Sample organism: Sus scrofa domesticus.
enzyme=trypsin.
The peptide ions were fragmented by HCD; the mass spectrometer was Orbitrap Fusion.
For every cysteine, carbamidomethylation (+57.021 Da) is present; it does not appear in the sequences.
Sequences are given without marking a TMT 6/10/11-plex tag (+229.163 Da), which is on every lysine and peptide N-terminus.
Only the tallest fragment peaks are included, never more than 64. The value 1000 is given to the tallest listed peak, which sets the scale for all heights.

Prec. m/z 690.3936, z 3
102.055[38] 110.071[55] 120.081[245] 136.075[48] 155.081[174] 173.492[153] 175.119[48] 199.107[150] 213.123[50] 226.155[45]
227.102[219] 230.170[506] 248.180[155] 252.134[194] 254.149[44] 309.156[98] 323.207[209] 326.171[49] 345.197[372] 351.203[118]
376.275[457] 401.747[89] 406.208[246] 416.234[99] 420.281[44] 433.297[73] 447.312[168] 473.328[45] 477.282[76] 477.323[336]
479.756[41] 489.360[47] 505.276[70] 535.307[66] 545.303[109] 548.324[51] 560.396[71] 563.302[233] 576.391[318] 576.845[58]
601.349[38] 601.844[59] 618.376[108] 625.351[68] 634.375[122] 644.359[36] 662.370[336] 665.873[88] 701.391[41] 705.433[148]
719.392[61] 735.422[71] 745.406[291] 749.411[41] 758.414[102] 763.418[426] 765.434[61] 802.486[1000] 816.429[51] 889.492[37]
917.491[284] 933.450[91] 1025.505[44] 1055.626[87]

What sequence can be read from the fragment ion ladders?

Given a precursor m/z of 690.3936 and a charge of 3+, the neutral mass equals 2068.159 Da.

y ions read from the C-terminal end; the starting point is water plus a proton (19.018):
y1 376.275: +357.257 = K(+229.16)
y2 477.323: +101.048 = T
y3 576.391: +99.068 = V
y4 705.433: +129.042 = E
y5 802.486: +97.053 = P
y ion 1055.626: +253.140 = a gap that could be P + R
Difference between MH+ and the last y ion: 1013.54 = residues not identified by this step

Start at 1.007 (a proton) and follow the b series from the N-terminus:
b1 345.197: +344.190 = a gap consistent with D, after taking off the terminal +229.16
b2 416.234: +71.037 = A
b3 563.302: +147.068 = F
b4 662.370: +99.068 = V
b5 763.418: +101.048 = T
b7 917.491: +154.073 = a gap that could be G + P

The complement of y 1055.626 lies 97.06 from b 917.491: P

Partial sequence: {344.190}AFVT{154.073}P{253.140}PEVTK.

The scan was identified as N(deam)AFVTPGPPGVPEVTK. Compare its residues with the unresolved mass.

(tmt)-N(deam) accounts for the 344.190 gap (calc. 344.190).
PG accounts for the 154.073 gap (calc. 154.074).
PGV accounts for the 253.140 gap (calc. 253.143).
The whole peptide comes to 2068.161 Da, against 2068.159 measured.

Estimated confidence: almost certain
Fragment assignments:
m/z 802.486: y5
m/z 230.170: whole tag
m/z 376.275: y1
m/z 763.418: b5
m/z 345.197: b1
m/z 662.370: b4
m/z 477.323: y2
m/z 576.391: y3
m/z 745.406: b5-H2O
m/z 917.491: b7
m/z 406.208: int. PGPPG
m/z 120.081: immonium F
m/z 563.302: b3
m/z 227.102: int. PE
m/z 252.134: int. PGP
m/z 155.081: int. PG
m/z 199.107: int. TP
m/z 705.433: y4
m/z 634.375: a4
m/z 351.203: int. PPGV
m/z 416.234: b2
m/z 309.156: int. GPPG
m/z 401.747: y5^2
m/z 1055.626: y8
m/z 735.422: a5
m/z 505.276: int. PGPPGV
m/z 535.307: a3
m/z 576.845: y9^2
m/z 326.171: int. VPE
m/z 254.149: int. PGV
m/z 102.055: immonium E
m/z 889.492: a7
m/z 644.359: b4-H2O